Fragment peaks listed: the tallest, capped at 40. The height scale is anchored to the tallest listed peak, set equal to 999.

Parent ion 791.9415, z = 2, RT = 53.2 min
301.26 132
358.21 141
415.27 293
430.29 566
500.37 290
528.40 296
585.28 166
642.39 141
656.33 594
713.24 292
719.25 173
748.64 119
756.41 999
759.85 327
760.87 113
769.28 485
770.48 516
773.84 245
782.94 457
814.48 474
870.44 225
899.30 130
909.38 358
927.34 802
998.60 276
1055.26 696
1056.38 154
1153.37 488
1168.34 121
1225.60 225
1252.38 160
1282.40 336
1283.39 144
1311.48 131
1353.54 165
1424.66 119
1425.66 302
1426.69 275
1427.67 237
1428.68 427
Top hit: [TMT6plex]-AGGIGGATIPESAPR (99%)
Calculated monoisotopic mass: 1581.8678 Da
Protein: Proline-rich protein 36 (PRR36, Q9H6K5)
Position in protein: 62-76
Organism: Homo sapiens
Residues whose order the peaks leave open: P10-E11, S12-A13, P14-R15
Ions assigned:
| m/z | ion |
|---|---|
| 301.26 | b1 |
| 358.21 | b2 |
| 415.27 | b3 |
| 430.29 | y4 |
| 500.37 | a4 |
| 528.40 | b4 |
| 585.28 | b5 |
| 642.39 | b6 |
| 656.33 | y6 |
| 713.24 | b7 |
| 769.28 | y7 |
| 782.94 | prec-H2O++ |
| 814.48 | b8 |
| 870.44 | y8 |
| 927.34 | b9 |
| 998.60 | y10 |
| 1055.26 | y11 |
| 1056.38 | y11 isotope |
| 1153.37 | b11 |
| 1168.34 | y12 |
| 1225.60 | y13 |
| 1282.40 | y14 |
| 1283.39 | y14 isotope |
| 1311.48 | b13 |

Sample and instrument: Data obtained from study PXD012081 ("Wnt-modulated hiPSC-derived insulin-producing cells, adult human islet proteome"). The origin of the sample is Homo sapiens. The sample: run type: fraction series; material: hiPSC-derived pancreatic endocrine cells and adult pancreatic islets (mixed in TMT pool); extract: basic pH reversed-phase peptide fraction. The enzyme used for digestion was trypsin. Instrument: Orbitrap Fusion (fragmentation by CID). MS2 resolution: low (0.5 m/z tolerance).